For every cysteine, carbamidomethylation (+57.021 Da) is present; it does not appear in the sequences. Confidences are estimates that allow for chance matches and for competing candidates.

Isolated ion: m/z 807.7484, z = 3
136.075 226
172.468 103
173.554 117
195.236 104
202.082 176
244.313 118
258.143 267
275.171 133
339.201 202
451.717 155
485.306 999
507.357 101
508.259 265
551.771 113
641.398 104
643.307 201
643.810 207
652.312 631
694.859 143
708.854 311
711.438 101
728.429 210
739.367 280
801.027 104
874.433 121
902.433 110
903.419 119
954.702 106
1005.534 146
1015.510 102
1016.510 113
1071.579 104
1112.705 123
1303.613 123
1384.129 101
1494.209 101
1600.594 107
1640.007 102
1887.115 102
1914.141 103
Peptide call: SNMIRHYLSSNLYNSGVPLQK
Conf.: 99%
Calculated monoisotopic mass: 2420.2271 Da | Mass error: -1.5 ppm | Bond coverage: 11 of 20 | Observed mass: 2420.223 Da
Fragment ions: {"y2": 275.171, "y4": 485.306, "y6": 641.398, "y7": 728.429, "y9": 1005.534, "b2": 202.082, "b6": 739.367, "b7": 902.433, "b7 2+": 451.717, "b8": 1015.510, "b8 2+": 508.259, "b9 2+": 551.771, "b11": 1303.613, "b11 2+": 652.312, "b12 2+": 708.854, "y2-NH3": 258.143, "y13-H2O 2+": 694.859, "b11-H2O 2+": 643.307, "a7": 874.433, "int(PLQ)": 339.201, "imm Y": 136.075, "b11-H2O 2+ isotope": 643.810, "b8 isotope": 1016.510}

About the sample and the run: Digested with trypsin. Which instrument? Orbitrap Fusion.